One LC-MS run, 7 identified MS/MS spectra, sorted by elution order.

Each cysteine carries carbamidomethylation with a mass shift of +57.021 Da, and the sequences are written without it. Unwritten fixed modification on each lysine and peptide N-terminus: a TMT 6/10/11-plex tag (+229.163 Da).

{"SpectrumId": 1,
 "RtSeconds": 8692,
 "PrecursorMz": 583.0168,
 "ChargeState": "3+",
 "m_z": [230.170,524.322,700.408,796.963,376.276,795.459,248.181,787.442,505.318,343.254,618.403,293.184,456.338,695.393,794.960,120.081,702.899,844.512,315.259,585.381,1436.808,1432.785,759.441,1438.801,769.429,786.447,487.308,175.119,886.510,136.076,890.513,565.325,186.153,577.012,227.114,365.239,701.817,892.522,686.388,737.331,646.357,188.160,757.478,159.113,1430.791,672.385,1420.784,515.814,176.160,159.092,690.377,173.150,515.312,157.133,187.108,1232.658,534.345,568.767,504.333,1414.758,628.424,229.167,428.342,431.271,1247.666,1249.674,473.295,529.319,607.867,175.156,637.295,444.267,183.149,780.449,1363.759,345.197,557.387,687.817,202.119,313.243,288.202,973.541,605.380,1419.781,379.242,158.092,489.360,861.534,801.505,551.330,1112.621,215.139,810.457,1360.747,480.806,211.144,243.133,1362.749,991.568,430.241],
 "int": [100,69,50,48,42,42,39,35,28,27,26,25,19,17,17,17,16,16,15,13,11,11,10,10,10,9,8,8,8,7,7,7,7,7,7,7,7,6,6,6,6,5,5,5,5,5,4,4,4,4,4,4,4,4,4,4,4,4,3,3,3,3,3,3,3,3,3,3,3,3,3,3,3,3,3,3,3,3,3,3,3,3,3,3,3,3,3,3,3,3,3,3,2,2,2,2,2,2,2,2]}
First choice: LLEDSVSRLEK
ID confidence: 0.99
Other possibilities: none
Formula: C71[13C]8H137N17[15N]2O24 | Calculated monoisotopic mass: 1746.0293 Da | Bond coverage: 10 of 10 | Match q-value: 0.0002 | From protein: Paralemmin-1 (PALM, O75781) | Position in protein: 83-93 | Residues whose order the peaks leave open: none
Ion assignments: internal SV-28 = 159.113, internal SV = 187.108, internal LE-28 = 215.139, whole tag = 230.170, internal LE = 243.133, a1 = 315.259, b1 = 343.254, y1 = 376.276, y4-17^2 = 379.242, a2 = 428.342, internal SVSR = 430.241, y5^2 = 431.271, b2 = 456.338, y6^2 = 480.806, y2-18 = 487.308, y2 = 505.318, y7-18^2 = 515.312, y7-17^2 = 515.814, y7^2 = 524.322, a3 = 557.387, b8^2 = 565.325, precursor-18^3 = 577.012, b3 = 585.381, y3 = 618.403, y9^2 = 646.357, b10^2 = 686.388, b4 = 700.408, y10^2 = 702.899, y4-17 = 757.478, a5 = 759.441, b5-18 = 769.429, b5 = 787.442, y5-17 = 844.512, y5 = 861.534, b6 = 886.510, b7 = 973.541, b8-17 = 1112.621

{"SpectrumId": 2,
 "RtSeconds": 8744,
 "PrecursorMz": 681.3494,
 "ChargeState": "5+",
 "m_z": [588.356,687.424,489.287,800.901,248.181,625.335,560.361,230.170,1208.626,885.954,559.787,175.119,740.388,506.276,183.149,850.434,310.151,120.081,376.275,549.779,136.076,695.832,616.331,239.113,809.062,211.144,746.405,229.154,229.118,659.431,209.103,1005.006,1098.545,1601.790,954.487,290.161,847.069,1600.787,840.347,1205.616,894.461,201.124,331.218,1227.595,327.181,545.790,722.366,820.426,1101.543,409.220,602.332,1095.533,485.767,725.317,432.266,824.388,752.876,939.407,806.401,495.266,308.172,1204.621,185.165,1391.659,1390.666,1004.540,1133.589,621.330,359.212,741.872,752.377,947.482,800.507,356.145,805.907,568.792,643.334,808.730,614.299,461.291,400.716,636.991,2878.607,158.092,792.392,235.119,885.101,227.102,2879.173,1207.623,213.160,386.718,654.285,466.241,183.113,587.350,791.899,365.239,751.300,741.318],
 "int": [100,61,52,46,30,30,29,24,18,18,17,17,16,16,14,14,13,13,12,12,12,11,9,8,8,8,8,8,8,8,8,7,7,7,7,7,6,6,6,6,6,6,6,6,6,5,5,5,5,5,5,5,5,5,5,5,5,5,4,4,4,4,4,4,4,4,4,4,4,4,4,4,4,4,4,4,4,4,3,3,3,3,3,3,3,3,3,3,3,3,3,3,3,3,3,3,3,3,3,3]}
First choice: TTGVVLDSGDGVTHAVPIYEGFAM(ox)PHSIMR
ID confidence: 0.90
Other possibilities: none
Formula: C147[13C]4H237N38[15N]O46S2 | Calculated monoisotopic mass: 3401.6951 Da | Bond coverage: 11 of 29 | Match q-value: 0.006 | Residues whose order the peaks leave open: D7-A15, V16-M24, S27-M29
Ion assignments: imm. F = 120.081, imm. Y = 136.076, y1-17 = 158.092, y1 = 175.119, whole tag = 230.170, internal HAV = 308.172, internal THA = 310.151, b1 = 331.218, internal VTHA = 409.220, b2 = 432.266, a3 = 461.291, b3 = 489.287, y4 = 506.276, a4 = 560.361, b4 = 588.356, y5 = 643.334, a5 = 659.431, b5 = 687.424, y6 = 740.388, b6 = 800.507, b15^2 = 820.426, y14-17^2 = 824.388, y8-64 = 894.461, y10-64 = 1098.545, y11-64 = 1227.595, y12-64 = 1390.666, y12-64+i = 1391.659, y14-64 = 1600.787, y14-64+i = 1601.790

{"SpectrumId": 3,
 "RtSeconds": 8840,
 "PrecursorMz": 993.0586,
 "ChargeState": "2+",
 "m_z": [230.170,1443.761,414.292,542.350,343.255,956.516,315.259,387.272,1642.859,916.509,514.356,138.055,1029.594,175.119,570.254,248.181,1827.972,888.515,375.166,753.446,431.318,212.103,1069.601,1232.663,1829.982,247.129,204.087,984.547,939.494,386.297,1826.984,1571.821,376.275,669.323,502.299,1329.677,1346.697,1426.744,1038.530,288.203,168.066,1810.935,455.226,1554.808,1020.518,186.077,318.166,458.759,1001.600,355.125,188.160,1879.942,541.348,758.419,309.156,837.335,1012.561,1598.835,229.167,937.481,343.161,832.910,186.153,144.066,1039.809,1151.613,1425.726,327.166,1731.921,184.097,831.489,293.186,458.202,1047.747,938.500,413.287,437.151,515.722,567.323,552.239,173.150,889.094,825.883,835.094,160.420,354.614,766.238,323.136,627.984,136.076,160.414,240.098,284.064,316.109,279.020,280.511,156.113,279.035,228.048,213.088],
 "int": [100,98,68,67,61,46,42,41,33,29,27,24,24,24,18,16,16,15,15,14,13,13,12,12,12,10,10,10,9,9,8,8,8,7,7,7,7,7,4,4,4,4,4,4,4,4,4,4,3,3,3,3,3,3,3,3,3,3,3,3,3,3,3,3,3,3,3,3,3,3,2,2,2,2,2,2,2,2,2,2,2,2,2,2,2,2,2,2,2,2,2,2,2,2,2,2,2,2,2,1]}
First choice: IAQPNYIPTQQDVLR
ID confidence: 0.99
Other possibilities: none
Formula: C86[13C]4H146N23[15N]O26 | Calculated monoisotopic mass: 1984.0945 Da | Bond coverage: 12 of 14 | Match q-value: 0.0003 | From protein: Guanine nucleotide-binding protein G(i) subunit alpha-1 (GNAI1, P63096) | Position in protein: 162-176 | Residues whose order the peaks leave open: P8-T9
Ion assignments: imm. Y = 136.076, y1 = 175.119, internal PN = 212.103, whole tag = 230.170, y2 = 288.203, internal PTQ-18 = 309.156, a1 = 315.259, internal PTQ = 327.166, internal QDV = 343.161, b1 = 343.255, internal PNY = 375.166, a2 = 386.297, y3 = 387.272, b2 = 414.292, internal PTQQ = 455.226, y4 = 502.299, a3 = 514.356, b3 = 542.350, internal PTQQD = 570.254, internal PTQQDV = 669.323, b5 = 753.446, y6 = 758.419, a6 = 888.515, b6 = 916.509, y8-18 = 938.500, y8-17 = 939.494, y8 = 956.516, precursor-17^2 = 984.547, a7 = 1001.600, b7-17 = 1012.561, b7 = 1029.594, y9 = 1069.601, y10 = 1232.663, y11-17 = 1329.677, y11 = 1346.697, y12-17 = 1426.744, y12 = 1443.761, y13 = 1571.821, b12 = 1598.835, y14 = 1642.859

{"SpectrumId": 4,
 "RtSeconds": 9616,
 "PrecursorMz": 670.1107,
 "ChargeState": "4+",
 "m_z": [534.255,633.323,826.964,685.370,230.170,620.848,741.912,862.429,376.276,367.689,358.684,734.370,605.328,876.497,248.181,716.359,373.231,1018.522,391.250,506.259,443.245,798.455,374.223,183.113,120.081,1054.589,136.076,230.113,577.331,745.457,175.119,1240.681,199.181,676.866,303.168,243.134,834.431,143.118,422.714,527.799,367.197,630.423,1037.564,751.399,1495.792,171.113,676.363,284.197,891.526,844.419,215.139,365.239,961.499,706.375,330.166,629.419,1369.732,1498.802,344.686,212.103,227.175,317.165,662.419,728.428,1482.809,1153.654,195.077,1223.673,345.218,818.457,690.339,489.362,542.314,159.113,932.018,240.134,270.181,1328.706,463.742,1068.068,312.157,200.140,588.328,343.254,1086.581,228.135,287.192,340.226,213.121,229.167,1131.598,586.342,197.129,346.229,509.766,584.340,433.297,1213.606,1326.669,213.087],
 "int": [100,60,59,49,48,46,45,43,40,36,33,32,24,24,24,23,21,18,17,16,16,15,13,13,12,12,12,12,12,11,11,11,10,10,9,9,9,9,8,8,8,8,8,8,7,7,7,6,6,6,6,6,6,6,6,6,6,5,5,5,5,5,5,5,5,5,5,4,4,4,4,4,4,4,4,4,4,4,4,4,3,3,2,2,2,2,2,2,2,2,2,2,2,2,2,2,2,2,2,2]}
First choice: GSCVTQVGLLESVYEM(ox)FRK
ID confidence: 0.85
Other possibilities: GSCVTQVGLLESYVEM(ox)FRK (confidence 0.15)
Two adjacent residues could be the other way round.
Formula: C112[13C]8H195N27[15N]2O35S2 | Calculated monoisotopic mass: 2676.4021 Da | Bond coverage: 11 of 18 | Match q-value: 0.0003 | From protein: DNA-dependent protein kinase catalytic subunit (PRKDC, P78527) | Position in protein: 1789-1807 | Residues whose order the peaks leave open: L10-M16, F17-R18
Ion assignments for the first candidate: imm. F = 120.081, imm. Y = 136.076, whole tag = 230.170, internal VGL = 270.181, internal GLL = 284.197, b1 = 287.192, internal LES-18 = 312.157, internal LES = 330.166, y3^2 = 340.226, a2 = 346.229, b2 = 374.223, y1 = 376.276, a3 = 506.259, b3 = 534.255, a4 = 605.328, b4 = 633.323, y3-17 = 662.419, a5 = 706.375, b5-18 = 716.359, b5 = 734.370, a6 = 834.431, b6-18 = 844.419, b6 = 862.429, y5-64 = 891.526, b7 = 961.499, b8 = 1018.522, y6-64 = 1054.589, b9 = 1131.598, y7-64 = 1153.654, y8-64 = 1240.681, y9-64 = 1369.732, y10-64 = 1482.809

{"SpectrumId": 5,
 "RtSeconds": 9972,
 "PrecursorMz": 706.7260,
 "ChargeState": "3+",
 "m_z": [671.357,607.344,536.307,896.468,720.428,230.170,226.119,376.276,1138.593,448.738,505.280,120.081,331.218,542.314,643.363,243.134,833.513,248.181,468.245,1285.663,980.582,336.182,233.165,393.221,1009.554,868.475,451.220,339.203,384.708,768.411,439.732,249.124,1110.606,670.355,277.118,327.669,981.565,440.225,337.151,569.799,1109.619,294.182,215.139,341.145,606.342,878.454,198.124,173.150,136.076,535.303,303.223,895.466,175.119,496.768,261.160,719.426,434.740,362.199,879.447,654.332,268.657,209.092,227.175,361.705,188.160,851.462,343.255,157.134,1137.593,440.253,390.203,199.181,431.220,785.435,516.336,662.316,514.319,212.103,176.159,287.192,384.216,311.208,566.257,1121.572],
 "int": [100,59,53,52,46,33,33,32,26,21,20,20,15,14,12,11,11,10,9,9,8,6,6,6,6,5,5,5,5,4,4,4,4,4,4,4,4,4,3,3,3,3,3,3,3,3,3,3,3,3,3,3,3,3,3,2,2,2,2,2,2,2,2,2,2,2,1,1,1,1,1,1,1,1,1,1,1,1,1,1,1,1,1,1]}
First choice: TPNEPQLEFILACK
ID confidence: 0.99
Other possibilities: none
Formula: C90[13C]8H158N20[15N]2O27S | Calculated monoisotopic mass: 2117.1597 Da | Bond coverage: 12 of 13 | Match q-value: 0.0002 | From protein: Inositol polyphosphate 4-phosphatase type II (INPP4B, O15327) | Position in protein: 35-48 | Residues whose order the peaks leave open: P2-N3
Ion assignments: imm. F = 120.081, internal PQ-28 = 198.124, internal IL-28 = 199.181, internal PN = 212.103, internal LE-28 = 215.139, internal PQ = 226.119, internal IL = 227.175, whole tag = 230.170, internal FI-28 = 233.165, internal LE = 243.134, internal EF-28 = 249.124, internal FI = 261.160, y2^2 = 268.657, internal EF = 277.118, a1 = 303.223, b1 = 331.218, internal PQL = 339.203, internal PNE = 341.145, y1 = 376.276, internal LEF = 390.203, internal EPQL = 468.245, a3 = 514.319, y2 = 536.307, b3 = 542.314, internal PNEPQ = 566.257, y3 = 607.344, a4 = 643.363, b4-17 = 654.332, b4 = 671.357, y4 = 720.428, b5 = 768.411, y5 = 833.513, a6 = 868.475, b6-18 = 878.454, b6-17 = 879.447, b6 = 896.468, y6 = 980.582, b7 = 1009.554, y7 = 1109.619, a8 = 1110.606, b8-17 = 1121.572, b8 = 1138.593, b9 = 1285.663

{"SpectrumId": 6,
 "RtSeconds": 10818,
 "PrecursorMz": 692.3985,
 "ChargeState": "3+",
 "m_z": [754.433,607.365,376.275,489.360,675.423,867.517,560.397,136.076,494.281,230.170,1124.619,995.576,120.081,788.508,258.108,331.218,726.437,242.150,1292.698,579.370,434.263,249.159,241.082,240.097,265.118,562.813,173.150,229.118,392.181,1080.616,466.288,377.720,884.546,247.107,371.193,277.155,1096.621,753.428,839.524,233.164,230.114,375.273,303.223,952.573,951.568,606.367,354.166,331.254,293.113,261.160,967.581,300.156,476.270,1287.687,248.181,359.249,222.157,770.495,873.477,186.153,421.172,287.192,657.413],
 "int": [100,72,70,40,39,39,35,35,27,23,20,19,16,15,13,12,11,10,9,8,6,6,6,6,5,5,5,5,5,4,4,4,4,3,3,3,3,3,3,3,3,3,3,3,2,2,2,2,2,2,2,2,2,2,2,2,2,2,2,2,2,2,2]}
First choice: TYLFLQEYLDAIK
ID confidence: 0.99
Other possibilities: none
Formula: C94[13C]8H157N17[15N]2O26 | Calculated monoisotopic mass: 2074.1756 Da | Bond coverage: 12 of 12 | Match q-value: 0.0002 | From protein: Serpin B3 (SERPINB3, P29508) | Position in protein: 112-124 | Residues whose order the peaks leave open: none
Ion assignments: imm. F = 120.081, imm. Y = 136.076, internal LD = 229.118, internal QE-28 = 230.114, whole tag = 230.170, internal LF-28 = 233.164, internal QE-18 = 240.097, internal LQ = 242.150, internal YL-28 = 249.159, internal QE = 258.108, internal LF = 261.160, internal EY-28 = 265.118, internal YL = 277.155, internal EY = 293.113, internal LDA = 300.156, a1 = 303.223, b1 = 331.218, y1-17 = 359.249, internal LQE = 371.193, y1 = 376.275, internal YLD = 392.181, internal QEY = 421.172, a2 = 466.288, b2-18 = 476.270, y2 = 489.360, b2 = 494.281, y3 = 560.397, a3 = 579.370, b3 = 607.365, y4-18 = 657.413, y4 = 675.423, a4 = 726.437, b4 = 754.433, y5-18 = 770.495, y5 = 788.508, a5 = 839.524, b5 = 867.517, y6 = 951.568, y6+i = 952.573, a6 = 967.581, b6 = 995.576, y7 = 1080.616, a7 = 1096.621, b7 = 1124.619, b8 = 1287.687

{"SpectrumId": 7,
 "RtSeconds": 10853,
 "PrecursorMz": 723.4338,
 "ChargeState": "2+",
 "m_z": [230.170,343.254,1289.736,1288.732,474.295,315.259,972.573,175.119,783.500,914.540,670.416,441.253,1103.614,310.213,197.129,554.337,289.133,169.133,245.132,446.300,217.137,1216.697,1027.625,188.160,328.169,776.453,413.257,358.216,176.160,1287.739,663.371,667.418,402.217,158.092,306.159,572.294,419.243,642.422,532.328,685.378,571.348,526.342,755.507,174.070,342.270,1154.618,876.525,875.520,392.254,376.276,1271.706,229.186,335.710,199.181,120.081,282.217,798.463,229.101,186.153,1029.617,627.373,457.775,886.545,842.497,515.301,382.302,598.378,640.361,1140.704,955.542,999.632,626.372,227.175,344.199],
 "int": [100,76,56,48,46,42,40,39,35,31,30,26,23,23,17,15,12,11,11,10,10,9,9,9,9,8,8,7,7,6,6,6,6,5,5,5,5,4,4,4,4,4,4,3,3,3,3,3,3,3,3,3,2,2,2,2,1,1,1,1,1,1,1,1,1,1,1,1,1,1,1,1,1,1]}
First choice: LMPVIMIIMR
ID confidence: 0.99
Other possibilities: none
Formula: C63[13C]4H121N14[15N]O13S3 | Calculated monoisotopic mass: 1444.8535 Da | Bond coverage: 9 of 9 | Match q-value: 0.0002 | From protein: Glutamine--fructose-6-phosphate aminotransferase [isomerizing] 1 (GFPT1, Q06210) | Position in protein: 604-613 | Residues whose order the peaks leave open: none
Ion assignments: y1-17 = 158.092, internal PV-28 = 169.133, y1 = 175.119, internal PV = 197.129, internal II-28 = 199.181, internal IM-28 = 217.137, internal II = 227.175, internal MP = 229.101, whole tag = 230.170, internal IM = 245.132, y2-17 = 289.133, y2 = 306.159, internal PVI = 310.213, a1 = 315.259, internal MPV = 328.169, b1 = 343.254, internal VIM = 344.199, internal IMI = 358.216, y3-17 = 402.217, y3 = 419.243, internal MPVI = 441.253, a2 = 446.300, b2 = 474.295, y4-17 = 515.301, y4 = 532.328, internal PVIMI = 554.337, b3 = 571.348, a4 = 642.422, y5 = 663.371, internal PVIMII = 667.418, b4 = 670.416, a5 = 755.507, y6 = 776.453, b5 = 783.500, y7 = 875.520, y7+i = 876.525, a6 = 886.545, b6 = 914.540, y8-17 = 955.542, y8 = 972.573, a7 = 999.632, b7 = 1027.625, y9 = 1103.614, b8 = 1140.704

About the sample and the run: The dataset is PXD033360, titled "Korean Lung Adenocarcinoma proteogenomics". This sample is of Homo sapiens origin. Sample conditions: material: lung tissue; clinical group: never-smoker lung adenocarcinoma without EGFR or ALK alteration; extract: tryptic peptides, high-pH reversed-phase fraction, global proteome; fraction: 21. Proteolysis: trypsin. Recorded with HCD fragmentation (instrument: Q Exactive).